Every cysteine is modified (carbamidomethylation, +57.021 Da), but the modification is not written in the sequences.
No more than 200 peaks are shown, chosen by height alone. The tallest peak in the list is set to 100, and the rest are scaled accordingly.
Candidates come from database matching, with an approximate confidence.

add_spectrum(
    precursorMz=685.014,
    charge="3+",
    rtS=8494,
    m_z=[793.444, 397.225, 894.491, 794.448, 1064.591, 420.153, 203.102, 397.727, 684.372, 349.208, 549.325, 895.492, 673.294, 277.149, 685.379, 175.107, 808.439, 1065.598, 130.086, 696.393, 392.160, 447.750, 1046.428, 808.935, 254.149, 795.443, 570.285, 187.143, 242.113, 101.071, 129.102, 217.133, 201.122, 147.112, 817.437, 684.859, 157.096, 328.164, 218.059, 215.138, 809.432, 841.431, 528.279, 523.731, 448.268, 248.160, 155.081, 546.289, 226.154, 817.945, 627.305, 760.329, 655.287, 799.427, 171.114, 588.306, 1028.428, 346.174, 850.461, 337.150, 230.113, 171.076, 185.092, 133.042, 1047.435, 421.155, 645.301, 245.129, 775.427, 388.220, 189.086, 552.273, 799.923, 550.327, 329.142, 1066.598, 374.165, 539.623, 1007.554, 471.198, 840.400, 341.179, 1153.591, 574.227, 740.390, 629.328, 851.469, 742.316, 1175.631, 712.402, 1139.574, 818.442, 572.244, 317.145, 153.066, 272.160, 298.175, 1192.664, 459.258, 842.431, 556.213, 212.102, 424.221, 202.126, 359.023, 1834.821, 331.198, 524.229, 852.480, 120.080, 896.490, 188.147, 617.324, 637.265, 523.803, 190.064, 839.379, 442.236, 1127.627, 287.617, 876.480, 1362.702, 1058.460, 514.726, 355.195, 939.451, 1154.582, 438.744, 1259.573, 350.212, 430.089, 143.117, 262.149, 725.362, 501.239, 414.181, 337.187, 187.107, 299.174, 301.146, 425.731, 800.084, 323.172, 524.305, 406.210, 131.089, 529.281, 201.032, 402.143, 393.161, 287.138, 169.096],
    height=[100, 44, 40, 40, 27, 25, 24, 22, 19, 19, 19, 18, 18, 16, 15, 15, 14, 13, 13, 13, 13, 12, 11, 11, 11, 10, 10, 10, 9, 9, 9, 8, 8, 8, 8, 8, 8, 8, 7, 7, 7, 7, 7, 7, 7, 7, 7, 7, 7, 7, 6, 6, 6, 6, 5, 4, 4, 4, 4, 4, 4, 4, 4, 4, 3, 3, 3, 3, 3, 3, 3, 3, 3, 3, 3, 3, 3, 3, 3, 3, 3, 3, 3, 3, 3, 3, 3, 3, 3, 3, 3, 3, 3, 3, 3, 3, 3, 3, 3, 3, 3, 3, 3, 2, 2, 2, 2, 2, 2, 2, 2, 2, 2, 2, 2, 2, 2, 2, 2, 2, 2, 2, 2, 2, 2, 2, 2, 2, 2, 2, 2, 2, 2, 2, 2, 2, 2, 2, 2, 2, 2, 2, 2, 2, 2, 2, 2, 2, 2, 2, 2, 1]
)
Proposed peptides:
* TTGCPGVSTQGLTPFTVTTK (confidence 99%)
Share of listed intensity explained: 75%; Cleavages seen: 14 of 19; Protein match: IgGFc-binding protein (FCGBP, Q9Y6R7); Taxon: Homo sapiens; Measured neutral mass: 2052.020 Da; Stretches of unproven order: G3-C4, P5-G6, G11-L12, T16-V17
Assigned peaks: [(147.112, "y1"), (248.160, "y2"), (349.208, "y3"), (175.107, "y3²⁺"), (549.325, "y5"), (696.393, "y6"), (793.444, "y7"), (397.225, "y7²⁺"), (894.491, "y8"), (447.750, "y8²⁺"), (1064.591, "y10"), (1192.664, "y11"), (817.437, "y16²⁺"), (203.102, "b2"), (420.153, "b4"), (574.227, "b6"), (673.294, "b7"), (760.329, "b8"), (129.102, "y1-H2O"), (130.086, "y1-NH3"), (331.198, "y3-H2O"), (775.427, "y7-H2O"), (388.220, "y7-H2O²⁺"), (876.480, "y8-H2O"), (438.744, "y8-H2O²⁺"), (523.803, "y10-H2O²⁺"), (1175.631, "y11-NH3"), (808.439, "y16-H2O²⁺"), (185.092, "b2-H2O"), (242.113, "b3-H2O"), (402.143, "b4-H2O"), (556.213, "b6-H2O"), (655.287, "b7-H2O"), (742.316, "b8-H2O"), (392.160, "a4"), (645.301, "a7"), (143.117, "GL-CO internal"), (155.081, "PG internal"), (157.096, "GV internal"), (169.096, "VS-H2O internal"), (171.076, "ST-H2O internal"), (171.114, "GL internal"), (187.107, "VS internal"), (187.143, "LT-CO internal"), (189.086, "ST internal"), (190.064, "GC-CO internal"), (201.122, "TV internal"), (212.102, "TQ-H2O internal"), (215.138, "LT internal"), (217.133, "PF-CO internal"), (218.059, "GC internal"), (230.113, "TQ internal"), (245.129, "PF internal"), (254.149, "PGV internal"), (272.160, "GLT internal"), (317.145, "STQ internal"), (328.164, "TPF-H2O internal"), (341.179, "PGVS internal"), (346.174, "TPF internal"), (374.165, "STQG internal"), (414.181, "CPGV internal"), (459.258, "LTPF internal"), (546.289, "PFTVT internal"), (570.285, "PGVSTQ internal"), (101.071, "Q immonium"), (120.080, "F immonium"), (133.042, "C(cam) immonium"), (131.089, "y1-NH3 iso1"), (188.147, "LT-CO internal iso1"), (202.126, "TV internal iso1"), (350.212, "y3 iso1"), (393.161, "a4 iso1"), (397.727, "y7²⁺ iso1"), (421.155, "b4 iso1"), (524.305, "y10-H2O²⁺ iso1"), (550.327, "y5 iso1"), (794.448, "y7 iso1"), (808.935, "y16-H2O²⁺ iso1"), (809.432, "y16-H2O²⁺ iso2"), (817.945, "y16²⁺ iso1"), (818.442, "y16²⁺ iso2"), (895.492, "y8 iso1"), (896.490, "y8 iso2"), (1065.598, "y10 iso1"), (1066.598, "y10 iso2")]

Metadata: Derived from Homo sapiens. Sample conditions: material: colorectal tissue, microdissected cells (FFPE); clinical group: normal mucosa. The fragments were produced by HCD.